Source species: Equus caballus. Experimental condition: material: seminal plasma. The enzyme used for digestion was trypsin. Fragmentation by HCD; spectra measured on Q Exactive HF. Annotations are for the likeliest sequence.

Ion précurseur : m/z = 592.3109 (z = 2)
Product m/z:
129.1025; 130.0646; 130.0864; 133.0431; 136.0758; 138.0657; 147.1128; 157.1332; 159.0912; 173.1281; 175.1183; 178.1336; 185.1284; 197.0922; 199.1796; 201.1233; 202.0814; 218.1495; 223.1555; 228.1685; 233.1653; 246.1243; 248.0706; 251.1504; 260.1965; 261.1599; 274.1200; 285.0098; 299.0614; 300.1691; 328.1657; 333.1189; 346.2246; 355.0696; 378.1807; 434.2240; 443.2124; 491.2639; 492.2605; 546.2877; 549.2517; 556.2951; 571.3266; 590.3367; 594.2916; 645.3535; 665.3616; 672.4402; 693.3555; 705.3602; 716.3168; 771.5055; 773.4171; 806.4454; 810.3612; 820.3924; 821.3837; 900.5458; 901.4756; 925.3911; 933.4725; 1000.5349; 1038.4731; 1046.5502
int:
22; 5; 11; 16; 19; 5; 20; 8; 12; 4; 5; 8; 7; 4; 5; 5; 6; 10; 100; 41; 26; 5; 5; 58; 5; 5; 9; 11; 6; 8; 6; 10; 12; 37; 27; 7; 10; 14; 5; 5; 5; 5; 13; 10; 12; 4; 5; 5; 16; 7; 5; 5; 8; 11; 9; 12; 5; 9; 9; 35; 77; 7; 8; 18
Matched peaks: 147.1128 [y1 +K], 218.1495 [y2 +A], 378.1807 [y3 +C[Carbamidomethyl]], 491.2639 [y4 +L], 590.3367 [y5 +V], 705.3602 [y6 +D], 820.3924 [y7 +D], 933.4725 [y8 +L], 1046.5502 [y9 +I], 251.1504 [b2 +HI], 594.2916 [b5 +LDD], 693.3555 [b6 +V], 806.4454 [b7 +L], 129.1025 [y1-H2O], 130.0864 [y1-NH3], 201.1233 [y2-NH3], 346.2246 [b3-H2O], 223.1555 [a2], 665.3616 [a6], 274.1200 [internal LC[Carbamidomethyl]], 443.2124 [internal LDDV], 133.0431 [imm. C(cam)]
Matches:
#1 HILDDVLC[Carbamidomethyl]AK | 0.99
Modifications: carbamidomethylation on C8; Elemental formula: C51H86N14O16S; Mass error: +0.5 ppm; Matched intensity: 54%; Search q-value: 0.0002; Organism: Equus caballus; Measured neutral mass: 1182.607 Da; Stretches of unproven order: none
Likely interfering peptide: FLDNFDASEK, 2+, precursor 593.27. Ions: 261.1599 [b2], 434.2240 [y4], 549.2517 [y5], 810.3612 [y7], 925.3911 [y8], 1038.4731 [y9]